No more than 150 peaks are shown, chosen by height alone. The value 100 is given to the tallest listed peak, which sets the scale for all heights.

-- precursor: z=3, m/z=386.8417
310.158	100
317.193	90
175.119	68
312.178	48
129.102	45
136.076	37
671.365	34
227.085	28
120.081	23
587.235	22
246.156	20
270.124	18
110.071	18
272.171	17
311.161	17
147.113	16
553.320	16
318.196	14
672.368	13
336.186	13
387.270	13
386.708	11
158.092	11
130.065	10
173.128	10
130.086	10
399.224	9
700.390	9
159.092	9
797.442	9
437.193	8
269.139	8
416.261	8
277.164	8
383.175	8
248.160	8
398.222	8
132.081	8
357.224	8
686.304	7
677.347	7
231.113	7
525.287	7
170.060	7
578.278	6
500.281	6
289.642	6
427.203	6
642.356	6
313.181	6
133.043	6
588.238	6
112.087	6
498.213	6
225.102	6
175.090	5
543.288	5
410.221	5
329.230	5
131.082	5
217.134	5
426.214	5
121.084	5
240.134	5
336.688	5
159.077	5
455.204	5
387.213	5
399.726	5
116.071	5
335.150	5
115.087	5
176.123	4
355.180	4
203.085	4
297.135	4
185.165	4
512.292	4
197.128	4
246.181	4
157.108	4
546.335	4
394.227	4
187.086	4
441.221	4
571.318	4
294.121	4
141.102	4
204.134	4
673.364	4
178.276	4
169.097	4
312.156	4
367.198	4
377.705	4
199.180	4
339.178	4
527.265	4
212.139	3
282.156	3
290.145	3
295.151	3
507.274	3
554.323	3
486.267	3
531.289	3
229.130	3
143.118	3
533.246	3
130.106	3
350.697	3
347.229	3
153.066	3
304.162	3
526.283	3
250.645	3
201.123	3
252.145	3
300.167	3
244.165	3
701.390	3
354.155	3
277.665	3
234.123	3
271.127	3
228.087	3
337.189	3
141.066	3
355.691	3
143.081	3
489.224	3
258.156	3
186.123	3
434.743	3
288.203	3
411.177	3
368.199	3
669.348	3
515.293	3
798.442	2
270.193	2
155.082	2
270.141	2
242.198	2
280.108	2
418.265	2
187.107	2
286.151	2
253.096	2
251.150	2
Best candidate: QWGTVC[Carbamidomethyl]DHR (confidence 0.99)
Formula: C48H71N17O15S
Theoretical neutral mass: 1157.5036 Da
Precursor error: -0.3 ppm
Bonds covered: 5 of 8
Organism: Mus musculus
Order not shown by the fragments: Q1-T4
Matched peaks: 110.07 = immonium H, 112.09 = immonium R-NH3, 133.04 = immonium C(cam), 157.11 = y1-H2O, 158.09 = y1-NH3, 159.09 = immonium W, 175.12 = y1, 176.12 = y1 isotope, 294.12 = y4 2+, 295.15 = y2-NH3, 297.14 = b2-H2O, 312.18 = y2, 313.18 = y2 isotope, 354.16 = b3-H2O, 427.20 = y3, 455.20 = b4-H2O, 587.24 = y4, 588.24 = y4 isotope, 686.30 = y5

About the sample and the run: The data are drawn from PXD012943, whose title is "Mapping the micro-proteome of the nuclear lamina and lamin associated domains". The sample was taken from Mus musculus. Proteins were digested with trypsin. Spectra from LTQ Orbitrap, fragmentation method HCD.